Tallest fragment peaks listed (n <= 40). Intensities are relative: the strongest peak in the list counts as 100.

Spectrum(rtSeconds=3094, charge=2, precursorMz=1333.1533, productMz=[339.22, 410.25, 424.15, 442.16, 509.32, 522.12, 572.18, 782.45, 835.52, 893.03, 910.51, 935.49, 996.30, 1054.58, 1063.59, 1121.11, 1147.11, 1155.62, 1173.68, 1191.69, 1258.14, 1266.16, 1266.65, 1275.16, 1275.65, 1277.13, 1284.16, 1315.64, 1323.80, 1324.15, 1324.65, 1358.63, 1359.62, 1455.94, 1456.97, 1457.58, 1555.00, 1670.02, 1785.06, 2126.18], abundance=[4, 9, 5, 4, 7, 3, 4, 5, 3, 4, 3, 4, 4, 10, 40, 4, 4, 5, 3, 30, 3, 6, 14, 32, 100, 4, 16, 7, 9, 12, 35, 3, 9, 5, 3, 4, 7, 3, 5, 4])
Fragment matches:
ion	m/z
y3 +TSK[Label:2H(4)]	339.22
y4 +A	410.25
y5 +V	509.32
y8 +SSV	782.45
y9 +Q	910.51
y12 +PAL	1191.69
y13 +K[Label:2H(4)]	1323.80
y14 +K[Label:2H(4)]	1455.94
y15 +V	1555.00
y16 +D	1670.02
y16++	835.52
y17 +D	1785.06
y17++	893.03
y20 +PED	2126.18
y20++	1063.59
y21++ +D	1121.11
y12-H2O	1173.68
y20-H2O++	1054.58
y22-H3PO4++	1155.62
b4-H3PO4	442.16
b4-H2O	522.12
b12-NH3	1457.58
precursor-H3PO4++	1284.16
precursor-H2O++	1324.15
precursor-NH3++	1324.65
internal-PEDDD	572.18
Rank 1: QES[Phospho]DPEDDDVK[Label:2H(4)]K[Label:2H(4)]PALQSSVVATSK[Label:2H(4)]
How sure: 99%
Also possible: none in contention
Formula: C107H166[2H]12N29O47P
Explained intensity: 54%
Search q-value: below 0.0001
Protein: Pinin (PNN, Q9H307)
Organism: Homo sapiens
Neutral mass: 2664.292 Da

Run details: Taxon: Homo sapiens. The digest was prepared with trypsin. Acquired on Q Exactive HF-X with HCD.